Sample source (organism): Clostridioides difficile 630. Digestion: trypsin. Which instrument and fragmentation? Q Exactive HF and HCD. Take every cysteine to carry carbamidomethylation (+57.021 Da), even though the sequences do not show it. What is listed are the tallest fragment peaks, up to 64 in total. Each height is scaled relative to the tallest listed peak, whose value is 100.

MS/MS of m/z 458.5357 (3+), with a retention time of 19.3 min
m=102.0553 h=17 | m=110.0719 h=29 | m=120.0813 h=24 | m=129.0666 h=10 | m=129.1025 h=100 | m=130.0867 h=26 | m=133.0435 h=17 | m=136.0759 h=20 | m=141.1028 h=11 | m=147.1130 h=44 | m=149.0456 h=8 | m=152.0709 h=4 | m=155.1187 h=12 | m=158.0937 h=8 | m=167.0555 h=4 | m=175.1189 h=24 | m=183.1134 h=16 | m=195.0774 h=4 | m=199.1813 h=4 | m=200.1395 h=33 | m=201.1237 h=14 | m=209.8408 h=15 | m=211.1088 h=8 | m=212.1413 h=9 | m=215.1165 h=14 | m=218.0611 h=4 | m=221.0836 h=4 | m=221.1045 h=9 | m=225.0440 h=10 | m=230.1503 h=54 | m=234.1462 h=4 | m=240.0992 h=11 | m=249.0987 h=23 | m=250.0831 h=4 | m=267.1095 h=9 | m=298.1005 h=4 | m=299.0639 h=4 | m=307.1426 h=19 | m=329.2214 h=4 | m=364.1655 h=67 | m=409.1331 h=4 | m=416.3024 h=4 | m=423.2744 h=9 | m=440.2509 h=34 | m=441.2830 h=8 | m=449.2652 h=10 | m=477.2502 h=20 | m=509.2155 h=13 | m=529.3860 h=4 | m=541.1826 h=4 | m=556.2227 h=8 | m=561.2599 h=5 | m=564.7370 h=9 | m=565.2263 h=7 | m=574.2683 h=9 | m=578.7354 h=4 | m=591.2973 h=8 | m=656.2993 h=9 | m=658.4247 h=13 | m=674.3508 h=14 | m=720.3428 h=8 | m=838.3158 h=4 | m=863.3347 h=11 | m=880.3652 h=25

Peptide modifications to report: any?
No, there is none to report.

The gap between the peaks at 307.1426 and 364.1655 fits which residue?
For a gap of 57.0229, the match is glycine (G), with residue mass 57.0215.

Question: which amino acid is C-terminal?
Lysine, written K.

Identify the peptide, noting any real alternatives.
NLEHCENIGCK [very strong]

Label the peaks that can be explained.
129.1025 (y1-H2O), 364.1655 (y3), 147.1130 (y1), 200.1395 (a2), 110.0719 (imm H), 130.0867 (y1-NH3), 880.3652 (y7), 477.2502 (y4), 307.1426 (y2), 102.0553 (imm E), 133.0435 (imm C(cam)), 509.2155 (y8 2+), 863.3347 (y7-NH3), 574.2683 (y5-NH3), 564.7370 (y9-H2O 2+), 720.3428 (y6), 591.2973 (y5), 211.1088 (b2-NH3), 565.2263 (y9-NH3 2+), 541.1826 (internal HCEN)

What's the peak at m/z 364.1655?
The signal at m/z 364.1655 is annotated y3: the last 3 residues (GCK), charge 1+.

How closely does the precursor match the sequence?
The theoretical value, m/z 458.5361, yields a relative error of -0.8 ppm.

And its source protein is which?
dCMP deaminase (CD630_34770, Q180X5), residues 48 to 58.

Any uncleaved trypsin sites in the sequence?
The peptide contains none.